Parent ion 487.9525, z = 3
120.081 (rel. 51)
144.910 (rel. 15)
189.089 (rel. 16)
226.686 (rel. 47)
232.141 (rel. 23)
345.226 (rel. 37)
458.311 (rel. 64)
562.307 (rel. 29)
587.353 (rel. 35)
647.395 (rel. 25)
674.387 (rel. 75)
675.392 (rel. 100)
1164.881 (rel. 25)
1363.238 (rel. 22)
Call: YRELLLSELLGR
Match probability: 0.99
Modifications: none
Molecular formula: C66H112N18O19
Calculated monoisotopic mass: 1460.8351 Da
Precursor error: +0.4 ppm
Share of listed intensity explained: 69%
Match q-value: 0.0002
From protein: Winged helix repair factor 1 (WHR1, P49842)
Position in protein: 204-215
Order not fixed by the main ion series: Y1-L4, G11-R12
What each peak is:
232.141 y2
345.226 y3
458.311 y4
562.307 b4
587.353 y5
647.395 a5
674.387 y6
675.392 b5

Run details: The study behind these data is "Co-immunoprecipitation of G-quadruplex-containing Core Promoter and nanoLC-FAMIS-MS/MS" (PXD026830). Sample from Homo sapiens. The sample: strain: HEK293T; material: nuclear extract; extract: pull-down with biotinylated G4-containing core promoter DNA; treatment: TMPyP4; dose: 20 µM. The digesting enzyme was trypsin. Instrument: Orbitrap Exploris 480 (fragmentation by HCD).